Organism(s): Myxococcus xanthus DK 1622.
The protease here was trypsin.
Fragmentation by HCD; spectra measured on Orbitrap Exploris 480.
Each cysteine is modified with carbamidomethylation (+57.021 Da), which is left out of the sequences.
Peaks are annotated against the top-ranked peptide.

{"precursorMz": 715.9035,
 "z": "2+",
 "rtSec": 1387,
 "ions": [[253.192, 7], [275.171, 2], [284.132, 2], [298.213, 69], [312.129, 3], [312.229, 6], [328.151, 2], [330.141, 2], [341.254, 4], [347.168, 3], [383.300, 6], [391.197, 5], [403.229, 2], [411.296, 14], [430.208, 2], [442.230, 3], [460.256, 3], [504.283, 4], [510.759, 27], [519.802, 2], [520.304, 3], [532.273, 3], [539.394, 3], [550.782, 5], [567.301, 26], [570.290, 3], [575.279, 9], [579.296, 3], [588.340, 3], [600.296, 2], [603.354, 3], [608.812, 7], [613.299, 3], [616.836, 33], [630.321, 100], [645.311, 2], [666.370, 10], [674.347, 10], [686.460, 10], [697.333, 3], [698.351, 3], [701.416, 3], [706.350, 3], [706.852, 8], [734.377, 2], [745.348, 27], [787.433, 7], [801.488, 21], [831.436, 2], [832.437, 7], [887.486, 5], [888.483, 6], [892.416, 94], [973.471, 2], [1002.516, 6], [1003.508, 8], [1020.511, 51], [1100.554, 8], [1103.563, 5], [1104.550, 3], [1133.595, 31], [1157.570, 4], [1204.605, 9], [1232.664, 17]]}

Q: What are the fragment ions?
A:
| m/z | ion |
|---|---|
| 630.321 | y(5) |
| 745.348 | y(6) |
| 892.416 | y(7) |
| 1020.511 | y(8) |
| 510.759 | y(8)++ |
| 1133.595 | y(9) |
| 567.301 | y(9)++ |
| 1232.664 | y(10) |
| 616.836 | y(10)++ |
| 666.370 | y(11)++ |
| 298.213 | b(3) |
| 411.296 | b(4) |
| 539.394 | b(5) |
| 686.460 | b(6) |
| 801.488 | b(7) |
| 613.299 | y(5)-NH3 |
| 383.300 | a(4) |
| 312.229 | internal VVL |
| 341.254 | internal VLK |
| 391.197 | internal KFD |
| 504.283 | internal LKFD |

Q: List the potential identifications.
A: VVVLKFDPTQER
Estimated confidence: almost certain